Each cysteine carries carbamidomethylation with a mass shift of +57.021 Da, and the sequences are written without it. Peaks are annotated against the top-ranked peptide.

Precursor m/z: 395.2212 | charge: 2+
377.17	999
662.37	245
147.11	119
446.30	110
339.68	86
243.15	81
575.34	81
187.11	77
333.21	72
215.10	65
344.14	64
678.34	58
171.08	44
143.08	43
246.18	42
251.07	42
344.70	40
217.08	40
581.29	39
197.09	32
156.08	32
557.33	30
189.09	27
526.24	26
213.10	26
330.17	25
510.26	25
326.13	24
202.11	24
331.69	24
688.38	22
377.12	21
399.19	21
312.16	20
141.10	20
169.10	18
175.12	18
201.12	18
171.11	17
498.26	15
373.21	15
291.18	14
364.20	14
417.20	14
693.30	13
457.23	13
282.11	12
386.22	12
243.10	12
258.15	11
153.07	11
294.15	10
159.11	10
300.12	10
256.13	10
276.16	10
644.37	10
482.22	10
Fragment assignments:
147.11: y1
246.18: y2
333.21: y3
446.30: y4
575.34: y5
662.37: y6
331.69: y6++
215.10: b2
344.14: b3
457.23: b4
557.33: y5-H2O
644.37: y6-H2O
197.09: b2-H2O
326.13: b3-H2O
187.11: a2
386.22: prec-H2O++
312.16: internal SEL-H2O
330.17: internal SEL
417.20: internal SELS
Best match: [+26.0157]-TSELSVK
Chance of being right: 85%
Lower-ranked matches: another sequence or form (prob. 15%)
Cleavages seen: 6 of 6
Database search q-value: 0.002
Species: Mus musculus

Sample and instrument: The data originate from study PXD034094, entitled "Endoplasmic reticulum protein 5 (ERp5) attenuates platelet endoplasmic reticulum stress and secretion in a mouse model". The sample was obtained from Mus musculus. Proteins were cut into peptides with trypsin. Fragmentation was carried out by HCD, with Q Exactive HF as the instrument.